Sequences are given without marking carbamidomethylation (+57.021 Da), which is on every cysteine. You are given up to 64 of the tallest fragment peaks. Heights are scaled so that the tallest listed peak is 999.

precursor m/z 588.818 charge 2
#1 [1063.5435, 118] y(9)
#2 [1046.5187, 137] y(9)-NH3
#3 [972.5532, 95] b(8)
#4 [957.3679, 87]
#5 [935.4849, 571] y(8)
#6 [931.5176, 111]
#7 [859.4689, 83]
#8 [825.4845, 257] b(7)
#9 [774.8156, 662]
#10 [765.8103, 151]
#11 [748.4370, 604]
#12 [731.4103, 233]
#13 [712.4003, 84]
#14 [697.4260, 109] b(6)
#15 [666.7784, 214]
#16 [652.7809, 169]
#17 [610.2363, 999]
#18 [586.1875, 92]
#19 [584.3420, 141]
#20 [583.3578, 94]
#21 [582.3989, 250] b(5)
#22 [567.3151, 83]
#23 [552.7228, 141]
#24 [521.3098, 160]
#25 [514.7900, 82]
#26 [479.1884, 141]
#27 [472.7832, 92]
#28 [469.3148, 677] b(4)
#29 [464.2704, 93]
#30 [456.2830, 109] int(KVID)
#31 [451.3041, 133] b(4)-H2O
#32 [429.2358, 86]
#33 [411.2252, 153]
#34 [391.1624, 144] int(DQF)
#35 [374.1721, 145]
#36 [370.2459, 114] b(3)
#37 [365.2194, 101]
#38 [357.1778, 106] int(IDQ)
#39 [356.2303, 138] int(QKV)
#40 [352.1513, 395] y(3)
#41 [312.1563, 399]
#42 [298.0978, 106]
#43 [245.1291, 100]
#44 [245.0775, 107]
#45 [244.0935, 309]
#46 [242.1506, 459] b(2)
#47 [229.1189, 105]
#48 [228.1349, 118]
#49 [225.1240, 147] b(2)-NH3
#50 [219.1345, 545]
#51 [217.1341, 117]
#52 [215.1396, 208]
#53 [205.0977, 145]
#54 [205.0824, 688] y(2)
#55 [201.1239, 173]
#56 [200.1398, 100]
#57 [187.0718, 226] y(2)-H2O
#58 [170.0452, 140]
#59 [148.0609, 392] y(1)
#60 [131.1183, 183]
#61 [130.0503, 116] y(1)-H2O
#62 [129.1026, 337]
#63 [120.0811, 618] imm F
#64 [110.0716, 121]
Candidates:
#1 IQKVIDQFGE (99%)
PTMs: none; Molecular formula: C53H85N13O17; Share of listed intensity explained: 42%; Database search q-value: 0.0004; Organism: Homo sapiens; Measured neutral mass: 1175.621 Da

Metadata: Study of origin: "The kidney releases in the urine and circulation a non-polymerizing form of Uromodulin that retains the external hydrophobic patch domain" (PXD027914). Derived from Homo sapiens. The proteins were cleaved with chymotrypsin. Precursors were fragmented using HCD.